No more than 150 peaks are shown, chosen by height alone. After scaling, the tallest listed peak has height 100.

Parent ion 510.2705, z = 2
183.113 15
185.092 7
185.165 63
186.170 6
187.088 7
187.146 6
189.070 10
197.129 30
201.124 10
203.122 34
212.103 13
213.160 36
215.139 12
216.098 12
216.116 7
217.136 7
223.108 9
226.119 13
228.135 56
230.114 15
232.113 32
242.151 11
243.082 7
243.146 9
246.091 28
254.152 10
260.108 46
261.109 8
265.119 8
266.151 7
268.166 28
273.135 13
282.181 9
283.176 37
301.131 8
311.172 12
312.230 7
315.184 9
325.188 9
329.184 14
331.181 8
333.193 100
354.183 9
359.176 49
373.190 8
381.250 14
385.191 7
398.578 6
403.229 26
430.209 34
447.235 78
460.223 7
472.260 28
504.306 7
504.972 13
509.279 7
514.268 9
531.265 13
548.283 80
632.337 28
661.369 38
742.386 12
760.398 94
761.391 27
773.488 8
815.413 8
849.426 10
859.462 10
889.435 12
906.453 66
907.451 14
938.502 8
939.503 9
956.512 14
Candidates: {"LGGMLTNWK": "very high"}
PTMs: none
Theoretical neutral mass: 1018.5270 Da
Precursor mass error: -0.5 ppm
Backbone bonds with an ion: 7 of 8
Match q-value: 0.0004
Measured neutral mass: 1018.526 Da
Specificity: one end was not made by the enzyme
Residues whose order the peaks leave open: W8-K9
Annotation: 228.135 (b3) | 246.091 (internal GGM) | 311.172 (internal LTN-H2O) | 315.184 (y2-H2O) | 329.184 (internal LTN) | 331.181 (a4) | 333.193 (y2) | 359.176 (b4) | 430.209 (y3-NH3) | 447.235 (y3) | 460.223 (internal MLTN) | 472.260 (b5) | 548.283 (y4) | 661.369 (y5) | 849.426 (y7) | 906.453 (y8) | 907.451 (y8 13C)

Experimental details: Sample details: organism: Escherichia coli prey with Bdellovibrio bacteriovorus predator; strain: B. bacteriovorus HD100 Δbd0875 on E. coli S17-1; material: empty bdelloplasts enriched by Percoll gradient; genotype: predator deletion of bd0875 (MIDAS adhesin). Protease for the digest: trypsin. Instrument: Q Exactive, HCD.